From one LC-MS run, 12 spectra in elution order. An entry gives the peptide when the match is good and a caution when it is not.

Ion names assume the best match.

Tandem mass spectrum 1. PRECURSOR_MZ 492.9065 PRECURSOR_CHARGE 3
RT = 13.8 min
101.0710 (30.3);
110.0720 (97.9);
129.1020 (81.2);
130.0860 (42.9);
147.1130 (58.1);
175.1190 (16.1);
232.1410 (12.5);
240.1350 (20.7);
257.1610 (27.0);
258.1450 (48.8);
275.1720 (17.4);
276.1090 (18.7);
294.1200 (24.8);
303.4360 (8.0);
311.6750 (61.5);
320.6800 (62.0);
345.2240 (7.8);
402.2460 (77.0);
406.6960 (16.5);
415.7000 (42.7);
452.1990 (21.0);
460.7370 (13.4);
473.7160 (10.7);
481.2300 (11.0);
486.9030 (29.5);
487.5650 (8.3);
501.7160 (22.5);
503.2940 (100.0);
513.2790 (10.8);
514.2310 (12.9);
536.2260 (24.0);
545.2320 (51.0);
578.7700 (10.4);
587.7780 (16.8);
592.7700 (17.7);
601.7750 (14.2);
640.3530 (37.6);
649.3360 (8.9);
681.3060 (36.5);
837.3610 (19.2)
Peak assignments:
  147.1130 y1 +K
  275.1720 y2 +Q
  681.3060 b6
  129.1020 y1-H2O
  130.0860 y1-NH3
  257.1610 y2-H2O
  258.1450 y2-NH3
  486.9030 prec-H2O³⁺
  101.0710 imm. Q
ID: PDEEPLYMNLQK
Certainty: highly likely
Other contenders: EDAEKRNDMLQK, less likely
More than one sequence is compatible with the scan.
Matched intensity: 30%; Bonds covered: 3 of 11; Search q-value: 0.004; Measured neutral mass: 1475.698 Da

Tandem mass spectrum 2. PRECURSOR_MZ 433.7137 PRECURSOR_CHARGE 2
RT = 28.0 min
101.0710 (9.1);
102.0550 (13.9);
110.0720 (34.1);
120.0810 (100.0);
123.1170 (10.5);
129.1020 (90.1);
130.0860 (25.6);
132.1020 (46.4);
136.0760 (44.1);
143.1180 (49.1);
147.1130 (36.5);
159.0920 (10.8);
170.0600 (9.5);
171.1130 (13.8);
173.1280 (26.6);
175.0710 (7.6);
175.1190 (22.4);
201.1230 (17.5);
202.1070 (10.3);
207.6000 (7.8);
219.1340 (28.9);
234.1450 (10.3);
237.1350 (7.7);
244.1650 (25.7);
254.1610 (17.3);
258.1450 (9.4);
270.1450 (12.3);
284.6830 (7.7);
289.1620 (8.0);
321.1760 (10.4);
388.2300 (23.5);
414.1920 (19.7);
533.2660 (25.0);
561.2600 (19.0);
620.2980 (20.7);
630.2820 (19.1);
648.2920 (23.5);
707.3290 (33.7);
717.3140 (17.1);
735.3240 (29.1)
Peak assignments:
  132.1020 y1 +L
  219.1340 y2 +S
  254.1610 b2 +RP
  414.1920 b3 +C[+57.0215]
  561.2600 b4 +F
  648.2920 b5 +S
  735.3240 b6 +S
  201.1230 y2-H2O
  237.1350 b2-NH3
  630.2820 b5-H2O
  717.3140 b6-H2O
  533.2660 a4
  620.2980 a5
  707.3290 a6
  120.0810 imm. F
ID: RPC[+57.0215]FSSL
Certainty: almost certain
Matched intensity: 45%; Bonds covered: 5 of 6; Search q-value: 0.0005; Measured neutral mass: 865.413 Da

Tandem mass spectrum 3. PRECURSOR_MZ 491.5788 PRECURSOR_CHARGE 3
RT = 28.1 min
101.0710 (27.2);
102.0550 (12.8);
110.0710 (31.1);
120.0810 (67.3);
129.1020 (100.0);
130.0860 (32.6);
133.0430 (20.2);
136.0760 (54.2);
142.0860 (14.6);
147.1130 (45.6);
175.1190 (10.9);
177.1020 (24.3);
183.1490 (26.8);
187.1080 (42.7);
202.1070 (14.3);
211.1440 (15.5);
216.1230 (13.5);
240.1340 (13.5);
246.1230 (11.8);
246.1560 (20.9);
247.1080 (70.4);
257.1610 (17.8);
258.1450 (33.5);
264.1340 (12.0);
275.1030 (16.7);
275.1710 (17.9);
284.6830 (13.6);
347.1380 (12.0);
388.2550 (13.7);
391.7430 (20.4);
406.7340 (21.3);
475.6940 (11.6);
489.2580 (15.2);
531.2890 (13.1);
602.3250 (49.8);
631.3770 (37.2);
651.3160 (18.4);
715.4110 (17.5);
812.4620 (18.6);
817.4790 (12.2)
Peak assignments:
  147.1130 y1 +K
  275.1710 y2 +Q
  388.2550 y3 +I
  631.3770 y6 +GSV
  817.4790 y7 +K[+58.0055]
  489.2580 y8²⁺ +C[+57.0215]
  129.1020 y1-H2O
  130.0860 y1-NH3
  257.1610 y2-H2O
  258.1450 y2-NH3
  275.1030 b2-NH3
  101.0710 a1
  264.1340 a2
  120.0810 imm. F
  133.0430 imm. C(cam)
  136.0760 imm. Y
ID: QYGFC[+57.0215]K[+58.0055]GSVIQK
Certainty: more likely than not
Measured neutral mass: 1471.715 Da

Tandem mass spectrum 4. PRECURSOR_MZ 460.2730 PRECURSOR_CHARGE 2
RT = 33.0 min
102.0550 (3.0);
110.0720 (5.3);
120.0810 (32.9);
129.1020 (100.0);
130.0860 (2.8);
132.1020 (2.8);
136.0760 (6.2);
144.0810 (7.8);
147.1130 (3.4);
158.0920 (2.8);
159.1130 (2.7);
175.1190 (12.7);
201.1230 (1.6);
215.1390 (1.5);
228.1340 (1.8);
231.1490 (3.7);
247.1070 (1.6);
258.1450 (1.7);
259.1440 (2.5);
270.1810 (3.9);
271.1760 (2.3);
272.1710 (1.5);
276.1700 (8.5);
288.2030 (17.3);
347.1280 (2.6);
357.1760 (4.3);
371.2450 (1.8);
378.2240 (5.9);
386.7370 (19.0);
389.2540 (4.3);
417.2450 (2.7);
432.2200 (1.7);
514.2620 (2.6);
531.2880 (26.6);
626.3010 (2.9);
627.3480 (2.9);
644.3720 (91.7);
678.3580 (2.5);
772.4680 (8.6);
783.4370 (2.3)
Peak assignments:
  175.1190 y1 +R
  288.2030 y2 +L
  417.2450 y3 +E
  531.2880 y4 +N
  644.3720 y5 +L
  772.4680 y6 +K
  386.7370 y6²⁺
  276.1700 b2 +FK
  389.2540 b3 +L
  158.0920 y1-NH3
  271.1760 y2-NH3
  514.2620 y4-NH3
  627.3480 y5-NH3
  378.2240 y6-NH3²⁺
  259.1440 b2-NH3
  371.2450 b3-H2O
  228.1340 int LN
  357.1760 int LNE
  102.0550 imm. E
  120.0810 imm. F
ID: FKLNELR
Certainty: almost certain
Matched intensity: 62%; Bonds covered: 6 of 6; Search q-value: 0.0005; Measured neutral mass: 918.531 Da

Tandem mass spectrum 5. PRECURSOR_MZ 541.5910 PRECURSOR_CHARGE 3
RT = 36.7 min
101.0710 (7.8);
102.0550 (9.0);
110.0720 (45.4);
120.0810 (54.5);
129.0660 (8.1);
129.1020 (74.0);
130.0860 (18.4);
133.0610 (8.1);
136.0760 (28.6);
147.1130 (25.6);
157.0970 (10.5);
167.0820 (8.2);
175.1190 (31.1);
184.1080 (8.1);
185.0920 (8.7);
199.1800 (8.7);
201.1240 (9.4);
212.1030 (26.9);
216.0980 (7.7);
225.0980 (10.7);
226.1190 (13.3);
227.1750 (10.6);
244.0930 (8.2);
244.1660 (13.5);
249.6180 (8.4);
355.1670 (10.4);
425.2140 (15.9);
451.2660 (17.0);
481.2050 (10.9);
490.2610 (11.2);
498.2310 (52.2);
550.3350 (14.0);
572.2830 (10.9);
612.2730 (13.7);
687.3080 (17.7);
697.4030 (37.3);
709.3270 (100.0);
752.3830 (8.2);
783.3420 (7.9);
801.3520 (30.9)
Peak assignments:
  175.1190 y1 +R
  498.2310 y4 +PED[-18.0106]
  249.6180 y4²⁺
  612.2730 y5 +N
  709.3270 y6 +P
  355.1670 y6²⁺
  225.0980 b2 +HS
  425.2140 b4 +TV
  572.2830 b5 +F
  687.3080 b6 +D
  801.3520 b7 +N
  481.2050 y4-NH3
  783.3420 b7-H2O
  184.1080 int PN-CO
  201.1240 int TV
  212.1030 int PN
  102.0550 imm. E
  110.0720 imm. H
  120.0810 imm. F
ID: HSTVFDNLPNPED[-18.0106]R
Certainty: about even
Other contenders: HSTVFDNLPNPE[-18.0106]DR, less likely
These differ only in where the modification sits.
Measured neutral mass: 1621.751 Da

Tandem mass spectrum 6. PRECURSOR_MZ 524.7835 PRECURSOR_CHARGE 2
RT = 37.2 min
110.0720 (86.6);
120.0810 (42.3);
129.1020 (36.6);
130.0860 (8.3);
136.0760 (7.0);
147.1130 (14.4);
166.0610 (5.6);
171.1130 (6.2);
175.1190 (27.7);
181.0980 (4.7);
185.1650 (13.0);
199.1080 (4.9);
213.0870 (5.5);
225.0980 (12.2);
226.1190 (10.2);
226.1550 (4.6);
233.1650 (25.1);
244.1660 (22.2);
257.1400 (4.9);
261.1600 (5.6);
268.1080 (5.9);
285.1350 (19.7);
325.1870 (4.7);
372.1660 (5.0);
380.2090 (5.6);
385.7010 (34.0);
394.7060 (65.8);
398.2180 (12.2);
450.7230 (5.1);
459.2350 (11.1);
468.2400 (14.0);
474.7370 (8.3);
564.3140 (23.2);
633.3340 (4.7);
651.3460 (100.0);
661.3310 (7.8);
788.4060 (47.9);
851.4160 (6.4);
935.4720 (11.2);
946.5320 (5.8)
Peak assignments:
  175.1190 y1 +R
  564.3140 y4 +FIE
  651.3460 y5 +S
  788.4060 y6 +H
  394.7060 y6²⁺
  935.4720 y7 +F
  468.2400 y7²⁺
  261.1600 b2 +IF
  398.2180 b3 +H
  633.3340 y5-H2O
  385.7010 y6-H2O²⁺
  459.2350 y7-H2O²⁺
  380.2090 b3-H2O
  233.1650 a2
  225.0980 int HS
  257.1400 int FH-CO
  285.1350 int FH
  372.1660 int FHS
  110.0720 imm. H
  120.0810 imm. F
ID: IFHSFIER
Certainty: almost certain
Matched intensity: 75%; Bonds covered: 5 of 7; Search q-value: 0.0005; Measured neutral mass: 1047.552 Da

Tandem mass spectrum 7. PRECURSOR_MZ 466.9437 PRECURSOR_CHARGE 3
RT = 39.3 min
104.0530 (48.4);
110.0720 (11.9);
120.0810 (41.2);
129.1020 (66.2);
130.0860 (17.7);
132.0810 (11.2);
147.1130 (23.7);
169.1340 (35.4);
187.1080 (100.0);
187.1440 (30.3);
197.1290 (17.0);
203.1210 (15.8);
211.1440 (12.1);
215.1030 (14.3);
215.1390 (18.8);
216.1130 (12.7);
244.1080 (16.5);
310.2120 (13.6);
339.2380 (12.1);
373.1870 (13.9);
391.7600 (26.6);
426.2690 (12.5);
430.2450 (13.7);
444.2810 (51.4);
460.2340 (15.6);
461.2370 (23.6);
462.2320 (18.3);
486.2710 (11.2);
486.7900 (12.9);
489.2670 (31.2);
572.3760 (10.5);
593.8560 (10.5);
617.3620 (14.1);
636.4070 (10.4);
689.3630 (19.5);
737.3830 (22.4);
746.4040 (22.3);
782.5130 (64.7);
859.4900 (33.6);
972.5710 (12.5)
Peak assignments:
  147.1130 y1 +K
  444.2810 y4 +PTV
  572.3760 y5 +K
  782.5130 y7 +PL
  391.7600 y7²⁺
  129.1020 y1-H2O
  130.0860 y1-NH3
  426.2690 y4-H2O
  203.1210 a2
  339.2380 int PLK
  373.1870 int VS[-18.0106]GF
  636.4070 int PLKPTV
  104.0530 imm. M
  120.0810 imm. F
ID: MVS[-18.0106]GFIPLKPTVK
Certainty: less likely
Measured neutral mass: 1397.809 Da

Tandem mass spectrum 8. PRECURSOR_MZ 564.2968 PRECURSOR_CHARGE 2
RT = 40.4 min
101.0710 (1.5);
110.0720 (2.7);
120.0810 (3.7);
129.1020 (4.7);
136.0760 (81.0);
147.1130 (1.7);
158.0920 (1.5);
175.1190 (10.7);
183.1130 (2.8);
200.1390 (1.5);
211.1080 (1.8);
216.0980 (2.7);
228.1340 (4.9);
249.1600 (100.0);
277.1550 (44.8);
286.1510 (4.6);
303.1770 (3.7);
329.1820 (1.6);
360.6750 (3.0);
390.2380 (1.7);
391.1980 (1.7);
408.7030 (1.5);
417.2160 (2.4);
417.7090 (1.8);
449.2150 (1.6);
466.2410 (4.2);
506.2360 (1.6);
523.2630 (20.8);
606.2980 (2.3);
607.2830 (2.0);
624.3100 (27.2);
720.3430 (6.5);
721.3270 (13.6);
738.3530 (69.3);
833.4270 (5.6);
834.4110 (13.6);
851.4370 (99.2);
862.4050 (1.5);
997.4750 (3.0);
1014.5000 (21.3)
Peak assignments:
  175.1190 y1 +R
  303.1770 y2 +Q
  466.2410 y3 +Y
  523.2630 y4 +G
  624.3100 y5 +T
  738.3530 y6 +N
  851.4370 y7 +L
  1014.5000 y8 +Y
  277.1550 b2 +LY
  390.2380 b3 +L
  158.0920 y1-NH3
  286.1510 y2-NH3
  449.2150 y3-NH3
  506.2360 y4-NH3
  606.2980 y5-H2O
  607.2830 y5-NH3
  720.3430 y6-H2O
  721.3270 y6-NH3
  360.6750 y6-H2O²⁺
  833.4270 y7-H2O
  834.4110 y7-NH3
  417.2160 y7-H2O²⁺
  417.7090 y7-NH3²⁺
  997.4750 y8-NH3
  249.1600 a2
  200.1390 int LN-CO
  216.0980 int NT
  228.1340 int LN
  329.1820 int LNT
  391.1980 int YLN
  101.0710 imm. Q
  136.0760 imm. Y
ID: LYLNTGYQR
Certainty: almost certain
Matched intensity: 97%; Bonds covered: 8 of 8; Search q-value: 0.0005; Measured neutral mass: 1126.579 Da

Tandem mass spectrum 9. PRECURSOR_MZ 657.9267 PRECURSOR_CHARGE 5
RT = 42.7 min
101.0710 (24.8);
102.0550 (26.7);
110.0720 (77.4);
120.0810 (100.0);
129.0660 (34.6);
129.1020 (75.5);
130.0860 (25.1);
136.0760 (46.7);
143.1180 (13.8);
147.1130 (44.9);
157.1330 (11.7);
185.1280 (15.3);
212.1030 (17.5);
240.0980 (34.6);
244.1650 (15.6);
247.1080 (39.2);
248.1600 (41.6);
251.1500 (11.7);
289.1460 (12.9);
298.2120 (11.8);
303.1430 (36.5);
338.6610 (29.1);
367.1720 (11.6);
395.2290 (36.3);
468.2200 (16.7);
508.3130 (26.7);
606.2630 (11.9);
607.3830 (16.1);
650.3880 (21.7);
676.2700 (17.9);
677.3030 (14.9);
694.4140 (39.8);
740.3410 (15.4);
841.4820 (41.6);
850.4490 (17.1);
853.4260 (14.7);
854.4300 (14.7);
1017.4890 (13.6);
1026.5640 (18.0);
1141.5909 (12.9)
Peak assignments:
  147.1130 y1 +K
  248.1600 y2 +T
  395.2290 y3 +F
  508.3130 y4 +L
  607.3830 y5 +V
  694.4140 y6 +S
  841.4820 y7 +F
  1026.5640 y9 +GQ
  1141.5909 y10 +D
  129.1020 y1-H2O
  130.0860 y1-NH3
  240.0980 b2-NH3
  468.2200 b4-H2O
  606.2630 b5-NH3
  303.1430 b5-H2O²⁺
  677.3030 b6-NH3
  338.6610 b6-H2O²⁺
  676.2700 b12-H2O²⁺
  101.0710 a1
  251.1500 int IH
  367.1720 int TQH
  102.0550 imm. E
  110.0720 imm. H
  120.0810 imm. F
ID: QQTQHAVEGDC[+57.0215]DIHVLK[+57.0215]QDGQFSVLFTK
Certainty: less likely
Other contenders: QQTQHAVEGDC[+57.0215]DIH[+57.0215]VLKQDGQFSVLFTK, less likely
These differ only in where the modification sits.
Measured neutral mass: 3284.597 Da

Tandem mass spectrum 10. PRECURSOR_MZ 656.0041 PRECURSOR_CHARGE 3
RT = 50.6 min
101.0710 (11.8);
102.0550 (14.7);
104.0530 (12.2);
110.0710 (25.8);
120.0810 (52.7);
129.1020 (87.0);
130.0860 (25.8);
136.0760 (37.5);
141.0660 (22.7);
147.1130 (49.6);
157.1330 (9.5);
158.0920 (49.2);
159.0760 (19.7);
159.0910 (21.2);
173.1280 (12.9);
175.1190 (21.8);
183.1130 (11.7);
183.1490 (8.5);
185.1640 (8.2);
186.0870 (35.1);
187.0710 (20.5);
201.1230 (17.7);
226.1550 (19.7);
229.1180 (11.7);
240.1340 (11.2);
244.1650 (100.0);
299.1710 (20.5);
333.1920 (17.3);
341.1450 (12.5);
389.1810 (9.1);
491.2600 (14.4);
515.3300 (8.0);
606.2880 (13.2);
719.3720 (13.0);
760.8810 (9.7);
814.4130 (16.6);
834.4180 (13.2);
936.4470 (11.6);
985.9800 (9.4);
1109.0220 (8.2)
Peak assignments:
  147.1130 y1 +K
  187.0710 b2 +GE
  129.1020 y1-H2O
  130.0860 y1-NH3
  201.1230 y2-NH3
  159.0760 a2
  101.0710 imm. Q
  102.0550 imm. E
  136.0760 imm. Y
ID: GEEELQKYIQESQALAK via the M+2 peak
Certainty: about even
Measured neutral mass: 1964.990 Da (M+2 peak)

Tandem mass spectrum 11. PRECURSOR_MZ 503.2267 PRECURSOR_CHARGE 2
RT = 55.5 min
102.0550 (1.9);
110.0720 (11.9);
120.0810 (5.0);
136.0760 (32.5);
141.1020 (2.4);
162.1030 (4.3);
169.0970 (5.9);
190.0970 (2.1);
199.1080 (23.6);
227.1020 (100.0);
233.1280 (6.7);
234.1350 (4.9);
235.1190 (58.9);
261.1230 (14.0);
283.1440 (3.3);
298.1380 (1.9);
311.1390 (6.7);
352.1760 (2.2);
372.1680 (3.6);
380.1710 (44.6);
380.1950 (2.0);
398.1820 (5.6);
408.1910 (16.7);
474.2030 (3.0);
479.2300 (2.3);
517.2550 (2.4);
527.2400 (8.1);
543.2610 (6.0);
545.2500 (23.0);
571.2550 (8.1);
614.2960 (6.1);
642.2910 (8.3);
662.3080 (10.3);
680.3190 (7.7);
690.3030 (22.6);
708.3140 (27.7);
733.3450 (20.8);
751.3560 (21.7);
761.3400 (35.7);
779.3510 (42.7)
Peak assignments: none made
ID: none found
Measured neutral mass: 1004.439 Da

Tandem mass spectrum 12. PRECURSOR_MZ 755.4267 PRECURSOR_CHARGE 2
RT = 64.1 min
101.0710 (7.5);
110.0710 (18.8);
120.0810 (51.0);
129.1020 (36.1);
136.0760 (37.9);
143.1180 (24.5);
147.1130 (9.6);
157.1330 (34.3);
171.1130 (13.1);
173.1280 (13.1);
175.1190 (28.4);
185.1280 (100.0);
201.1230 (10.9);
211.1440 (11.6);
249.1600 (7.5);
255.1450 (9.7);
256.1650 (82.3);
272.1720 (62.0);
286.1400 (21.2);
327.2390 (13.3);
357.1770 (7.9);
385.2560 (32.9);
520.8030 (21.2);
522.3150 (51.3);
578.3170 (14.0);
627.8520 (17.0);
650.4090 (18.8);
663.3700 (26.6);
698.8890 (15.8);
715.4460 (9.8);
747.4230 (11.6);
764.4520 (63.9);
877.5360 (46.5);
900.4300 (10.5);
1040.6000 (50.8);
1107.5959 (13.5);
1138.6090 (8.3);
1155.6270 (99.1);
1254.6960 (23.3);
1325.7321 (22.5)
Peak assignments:
  175.1190 y1 +R
  272.1720 y2 +P
  385.2560 y3 +L
  522.3150 y4 +H
  650.4090 y5 +K
  764.4520 y6 +N
  877.5360 y7 +I
  1040.6000 y8 +Y
  520.8030 y8²⁺
  1155.6270 y9 +D
  578.3170 y9²⁺
  1254.6960 y10 +V
  627.8520 y10²⁺
  1325.7321 y11 +A
  663.3700 y11²⁺
  698.8890 y12²⁺ +A
  185.1280 b2 +LA
  256.1650 b3 +A
  255.1450 y2-NH3
  747.4230 y6-NH3
  1138.6090 y9-NH3
  1107.5959 b10-H2O
  157.1330 a2
  143.1180 int AV-CO
  171.1130 int AV
  211.1440 int LP
  286.1400 int AVD
  357.1770 int AAVD
  110.0710 imm. H
  136.0760 imm. Y
ID: LAAVDYINKHLPR
Certainty: almost certain
Matched intensity: 85%; Bonds covered: 12 of 12; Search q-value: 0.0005; Measured neutral mass: 1508.839 Da

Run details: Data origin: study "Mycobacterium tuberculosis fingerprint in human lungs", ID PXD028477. The study covers Homo sapiens and Mycobacterium tuberculosis H37Rv. Proteolytic enzyme: trypsin. Recorded on Q Exactive HF-X.